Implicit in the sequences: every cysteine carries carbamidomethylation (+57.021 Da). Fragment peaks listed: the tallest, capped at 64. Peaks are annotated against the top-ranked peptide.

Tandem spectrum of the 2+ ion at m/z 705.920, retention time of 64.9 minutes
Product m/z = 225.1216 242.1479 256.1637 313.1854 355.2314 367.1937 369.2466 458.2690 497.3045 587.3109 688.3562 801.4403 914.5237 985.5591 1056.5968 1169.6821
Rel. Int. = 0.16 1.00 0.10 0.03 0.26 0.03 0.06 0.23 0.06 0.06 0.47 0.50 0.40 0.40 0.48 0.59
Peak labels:
* 225.1216 = b2-17
* 242.1479 = b2
* 256.1637 = internal LAA
* 313.1854 = internal QLA
* 355.2314 = b3
* 369.2466 = internal LAAL
* 458.2690 = y4
* 497.3045 = b5
* 587.3109 = y5
* 688.3562 = y6
* 801.4403 = y7
* 914.5237 = y8
* 985.5591 = y9
* 1056.5968 = y10
* 1169.6821 = y11
Proposed peptide: LQLAALITESPVR (almost certain)
Mods: none
Elemental formula: C63H111N17O19
Monoisotopic mass: 1409.8242 Da
Bonds covered: 8 of 12
Precursor neutral mass: 1409.825 Da
Order not shown by the fragments: L1-Q2, S10-R13

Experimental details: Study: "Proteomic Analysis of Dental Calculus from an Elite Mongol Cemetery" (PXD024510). Enzymatic digestion was performed using trypsin. Measured on Q Exactive.